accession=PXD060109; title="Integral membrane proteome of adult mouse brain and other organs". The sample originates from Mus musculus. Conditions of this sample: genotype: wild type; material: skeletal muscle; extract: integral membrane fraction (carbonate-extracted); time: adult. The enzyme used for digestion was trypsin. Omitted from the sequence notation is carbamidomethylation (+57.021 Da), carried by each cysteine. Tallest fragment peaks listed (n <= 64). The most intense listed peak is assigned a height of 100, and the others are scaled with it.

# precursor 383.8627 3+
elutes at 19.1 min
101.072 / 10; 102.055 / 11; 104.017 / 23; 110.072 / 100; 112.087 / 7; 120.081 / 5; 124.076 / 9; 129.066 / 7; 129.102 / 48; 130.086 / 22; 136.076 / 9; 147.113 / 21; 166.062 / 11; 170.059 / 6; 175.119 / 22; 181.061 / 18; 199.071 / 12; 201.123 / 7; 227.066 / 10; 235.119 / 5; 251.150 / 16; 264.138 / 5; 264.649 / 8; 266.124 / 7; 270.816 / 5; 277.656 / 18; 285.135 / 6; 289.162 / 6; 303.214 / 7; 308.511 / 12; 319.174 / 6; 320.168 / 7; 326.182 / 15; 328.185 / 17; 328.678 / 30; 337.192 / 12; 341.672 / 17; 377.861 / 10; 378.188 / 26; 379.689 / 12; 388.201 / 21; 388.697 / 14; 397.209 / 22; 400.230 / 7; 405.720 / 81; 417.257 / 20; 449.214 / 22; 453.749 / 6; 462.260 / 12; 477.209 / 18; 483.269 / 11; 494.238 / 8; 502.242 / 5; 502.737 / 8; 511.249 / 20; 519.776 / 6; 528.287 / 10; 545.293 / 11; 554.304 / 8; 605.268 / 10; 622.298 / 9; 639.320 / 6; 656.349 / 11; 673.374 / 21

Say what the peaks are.
imm. Q at 101.072, imm. H at 110.072, imm. R-NH3 at 112.087, y1-H2O at 129.102, y1-NH3 at 130.086, y1 at 147.113, a2 at 199.071, b2 at 227.066, int. LH at 251.150, y4-NH3++ at 264.649, int. HQ at 266.124, y6+++ at 270.816, y2 at 303.214, y7+++ at 308.511, y5-NH3++ at 328.678, y5++ at 337.192, precursor-H2O+++ at 377.861, precursor-NH3+++ at 378.188, y6-NH3++ at 397.209, y3-NH3 at 400.230, y6++ at 405.720, y3 at 417.257, a4 at 449.214, y7-NH3++ at 453.749, y7++ at 462.260, b4 at 477.209, int. DLHQ at 494.238, b8++ at 502.242, y8++ at 519.776, y4-NH3 at 528.287, b5 at 605.268, y5-NH3 at 656.349, y5 at 673.374

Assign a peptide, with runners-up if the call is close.
(-17.03)-QDLHQQNRK - high